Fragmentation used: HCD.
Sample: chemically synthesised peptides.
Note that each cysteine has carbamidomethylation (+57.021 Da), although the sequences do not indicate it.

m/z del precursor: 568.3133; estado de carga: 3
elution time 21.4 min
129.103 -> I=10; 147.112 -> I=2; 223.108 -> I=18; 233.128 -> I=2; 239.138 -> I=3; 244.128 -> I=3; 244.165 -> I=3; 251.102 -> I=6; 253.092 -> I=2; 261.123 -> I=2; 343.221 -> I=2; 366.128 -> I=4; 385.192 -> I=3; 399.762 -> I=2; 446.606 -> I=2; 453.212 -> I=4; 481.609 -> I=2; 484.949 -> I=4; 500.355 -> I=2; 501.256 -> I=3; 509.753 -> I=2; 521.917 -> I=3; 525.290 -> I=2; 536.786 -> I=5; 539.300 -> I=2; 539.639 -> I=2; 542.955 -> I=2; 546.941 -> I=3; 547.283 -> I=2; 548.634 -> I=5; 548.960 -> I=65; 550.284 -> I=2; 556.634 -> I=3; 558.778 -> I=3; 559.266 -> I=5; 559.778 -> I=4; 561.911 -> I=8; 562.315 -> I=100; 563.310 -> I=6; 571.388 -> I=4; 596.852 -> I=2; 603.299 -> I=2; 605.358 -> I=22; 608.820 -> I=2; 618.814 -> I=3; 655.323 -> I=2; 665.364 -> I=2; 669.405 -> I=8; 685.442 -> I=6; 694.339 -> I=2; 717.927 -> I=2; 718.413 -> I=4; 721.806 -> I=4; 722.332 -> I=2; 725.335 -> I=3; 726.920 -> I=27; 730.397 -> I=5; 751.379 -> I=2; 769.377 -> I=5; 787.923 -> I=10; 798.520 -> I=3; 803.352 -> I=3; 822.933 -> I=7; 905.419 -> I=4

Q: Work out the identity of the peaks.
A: 147.11 y1 +K, 244.17 y2 +P, 500.36 y4 +KK, 571.39 y5 +A, 685.44 y6 +N, 343.22 y6^2+, 798.52 y7 +L, 399.76 y7^2+, 605.36 y10^2+ +PWQ, 669.41 y11^2+ +K, 446.61 y11^3+, 726.92 y12^2+ +D, 484.95 y12^3+, 539.30 y13^3+ +Y, 251.10 b2 +SY, 366.13 b3 +D, 905.42 b7, 453.21 b7^2+, 509.75 b8^2+ +L, 129.10 y1-18, 596.85 y10-17^2+, 718.41 y12-17^2+, 223.11 a2, 562.32 p-18^3+, 244.13 int(DK), 539.64 y13^3+ M+1

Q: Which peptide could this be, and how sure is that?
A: SYDKPWQLNAKKPK
How sure: secure
Alternative assignments: none found